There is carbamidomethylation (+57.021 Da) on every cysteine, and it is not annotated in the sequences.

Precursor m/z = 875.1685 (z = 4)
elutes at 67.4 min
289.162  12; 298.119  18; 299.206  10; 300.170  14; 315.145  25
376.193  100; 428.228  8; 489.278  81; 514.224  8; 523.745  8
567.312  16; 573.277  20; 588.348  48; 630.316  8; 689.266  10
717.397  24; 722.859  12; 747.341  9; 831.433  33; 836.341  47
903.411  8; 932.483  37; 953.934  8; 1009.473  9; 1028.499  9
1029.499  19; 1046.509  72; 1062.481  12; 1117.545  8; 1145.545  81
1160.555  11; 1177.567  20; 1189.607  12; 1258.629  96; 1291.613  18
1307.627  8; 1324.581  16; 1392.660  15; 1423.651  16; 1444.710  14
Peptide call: LYCDHFPLVIWQTGSGTQTNM(+15.99)NSNEVISNR
Chance of being right: 90%
Modifications: oxidation on M21; Theoretical neutral mass: 3496.6140 Da; From protein: fumarate hydratase (PSYICH_LOCUS5614, A0A9P0GC51); Protein positions: 123-152; Observed mass: 3496.645 Da; Order not fixed by the main ion series: L1-H5, P7-L8, Q12-S23, N24-E25, N29-R30
Peak annotations:
376.193 y3
1258.629 b10
1145.545 b9
489.278 y4
588.348 y5
836.341 b6
831.433 y7
315.145 int(WQ)
573.277 b9(2+)
300.170 int(IW)
1444.710 b11
289.162 y2
722.859 b11(2+)
689.266 b5
523.745 b8(2+)
428.228 int(IWQ)
1117.545 a9

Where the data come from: The sample was obtained from Psylliodes chrysocephalus. Recorded for this sample: material: whole body, adult females (pool of 4). Proteolysis: trypsin. Spectra were recorded on Q Exactive using HCD fragmentation.